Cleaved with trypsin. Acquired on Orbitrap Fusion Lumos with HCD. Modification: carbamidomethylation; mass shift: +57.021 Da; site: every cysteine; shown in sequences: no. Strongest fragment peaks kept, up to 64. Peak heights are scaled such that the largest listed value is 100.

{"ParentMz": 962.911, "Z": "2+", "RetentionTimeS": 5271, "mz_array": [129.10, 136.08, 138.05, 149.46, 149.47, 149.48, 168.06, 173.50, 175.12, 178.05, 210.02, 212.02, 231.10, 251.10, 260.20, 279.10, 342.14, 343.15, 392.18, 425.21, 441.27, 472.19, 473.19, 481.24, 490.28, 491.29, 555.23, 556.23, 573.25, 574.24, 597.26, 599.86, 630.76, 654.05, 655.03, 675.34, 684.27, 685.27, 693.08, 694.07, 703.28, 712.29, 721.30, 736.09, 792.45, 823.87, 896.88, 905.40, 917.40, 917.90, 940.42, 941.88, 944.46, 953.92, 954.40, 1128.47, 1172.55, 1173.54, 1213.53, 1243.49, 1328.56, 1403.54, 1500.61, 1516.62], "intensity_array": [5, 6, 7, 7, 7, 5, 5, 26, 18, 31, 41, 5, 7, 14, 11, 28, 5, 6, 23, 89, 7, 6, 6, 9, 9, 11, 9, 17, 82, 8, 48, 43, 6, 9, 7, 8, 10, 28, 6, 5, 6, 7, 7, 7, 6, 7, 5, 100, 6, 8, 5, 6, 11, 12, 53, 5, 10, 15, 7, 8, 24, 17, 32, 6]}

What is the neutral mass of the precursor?
From (m/z − 1.00728) × 2 we get 1923.807 Da.

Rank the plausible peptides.
DYLLCDYNRDGDSYR
Chance of being right: 99%

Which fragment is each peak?
136.08 → immonium Y
175.12 → y1
251.10 → a2
279.10 → b2
392.18 → b3
425.21 → y3
573.25 → y9++
597.26 → y5
630.76 → y10++
712.29 → y6
823.87 → y13++
896.88 → y14-NH3++
905.40 → y14++
954.40 → precursor-NH3++
1128.47 → y9-NH3
1213.53 → b9
1243.49 → y10-NH3
1328.56 → b10
1403.54 → y11-NH3
1500.61 → b12
1516.62 → y12-NH3

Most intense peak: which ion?
The peak at m/z 905.40 is assigned to y14++, which represents the last 14 residues (YLLCDYNRDGDSYR), charge 2+.